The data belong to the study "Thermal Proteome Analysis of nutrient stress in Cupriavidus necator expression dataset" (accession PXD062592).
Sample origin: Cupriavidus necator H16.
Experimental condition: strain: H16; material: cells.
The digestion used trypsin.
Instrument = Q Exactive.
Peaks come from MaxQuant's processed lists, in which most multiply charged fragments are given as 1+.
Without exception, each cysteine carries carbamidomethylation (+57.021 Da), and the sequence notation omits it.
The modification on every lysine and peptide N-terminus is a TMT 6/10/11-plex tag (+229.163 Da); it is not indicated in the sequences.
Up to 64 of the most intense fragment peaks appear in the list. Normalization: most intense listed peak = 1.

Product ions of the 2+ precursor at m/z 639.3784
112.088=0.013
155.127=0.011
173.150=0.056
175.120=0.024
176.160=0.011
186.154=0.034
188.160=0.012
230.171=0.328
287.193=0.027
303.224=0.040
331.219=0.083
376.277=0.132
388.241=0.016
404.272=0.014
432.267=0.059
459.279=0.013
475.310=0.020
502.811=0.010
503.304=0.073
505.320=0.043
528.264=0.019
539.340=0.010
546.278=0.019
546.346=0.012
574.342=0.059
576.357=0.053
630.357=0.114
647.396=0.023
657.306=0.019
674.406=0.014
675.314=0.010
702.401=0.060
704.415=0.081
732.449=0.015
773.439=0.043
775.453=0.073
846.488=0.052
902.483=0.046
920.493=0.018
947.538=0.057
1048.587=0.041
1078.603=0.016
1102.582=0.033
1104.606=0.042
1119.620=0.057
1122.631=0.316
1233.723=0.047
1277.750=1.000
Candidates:
* TTAAGAAEK	99%
PTMs: only the fixed ones
Chemical formula: C49[13C]8H98N12[15N]2O18
Calculated mass: 1276.7393 Da
Organism: Cupriavidus necator
Measured neutral mass: 1276.742 Da
Assignments: whole tag = 230.171, a1+ = 303.224, b1+ = 331.219, y1+ = 376.277, a2+ = 404.272, b2+ = 432.267, a3+ = 475.310, b3+ = 503.304, y2+ = 505.320, a4+ = 546.346, b4+ = 574.342, y3+ = 576.357, y4+ = 647.396, a6+ = 674.406, b6+ = 702.401, y5+ = 704.415, b7+ = 773.439, y6+ = 775.453, y7+ = 846.488, b8+ = 902.483, y8+ = 947.538, parent+ = 1277.750